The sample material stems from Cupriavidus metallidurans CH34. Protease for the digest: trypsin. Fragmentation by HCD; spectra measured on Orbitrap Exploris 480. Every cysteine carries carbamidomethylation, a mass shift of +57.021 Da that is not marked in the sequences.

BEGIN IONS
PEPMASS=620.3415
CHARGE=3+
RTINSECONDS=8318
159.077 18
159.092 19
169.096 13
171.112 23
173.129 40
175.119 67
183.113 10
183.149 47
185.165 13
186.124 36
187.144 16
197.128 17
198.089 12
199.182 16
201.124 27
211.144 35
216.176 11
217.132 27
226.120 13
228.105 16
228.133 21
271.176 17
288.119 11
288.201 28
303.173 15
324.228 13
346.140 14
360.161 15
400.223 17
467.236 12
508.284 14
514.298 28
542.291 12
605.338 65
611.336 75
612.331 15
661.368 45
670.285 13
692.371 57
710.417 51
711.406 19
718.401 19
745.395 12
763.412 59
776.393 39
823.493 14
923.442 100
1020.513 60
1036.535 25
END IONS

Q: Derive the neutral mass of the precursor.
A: 1858.003 Da, found by subtracting 1.00728 from the m/z and multiplying the difference by 3.

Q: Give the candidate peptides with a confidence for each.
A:
  PLISAEVILCASPGYLR - confident

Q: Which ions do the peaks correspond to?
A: y1 +R (175.119), y2 +L (288.201), y4 +GY (508.284), y5 +P (605.338), y5 2+ (303.173), y6 +S (692.371), y7 +A (763.412), y8 +C (923.442), y9 +L (1036.535), b2 +PL (211.144), b3 +I (324.228), b6 +SAE (611.336), b7 +V (710.417), b8 +I (823.493), y2-NH3 (271.176), y7-H2O (745.395), a2 (183.149), int SA (159.077), int IS-CO (173.129), int IS-H2O (183.113), int IS (201.124), int SAE (288.119)

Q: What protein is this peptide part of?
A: Transcriptional regulator, LysR family (Rmet_3570, Q1LHD4), residues 158 to 174.

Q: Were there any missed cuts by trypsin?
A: No.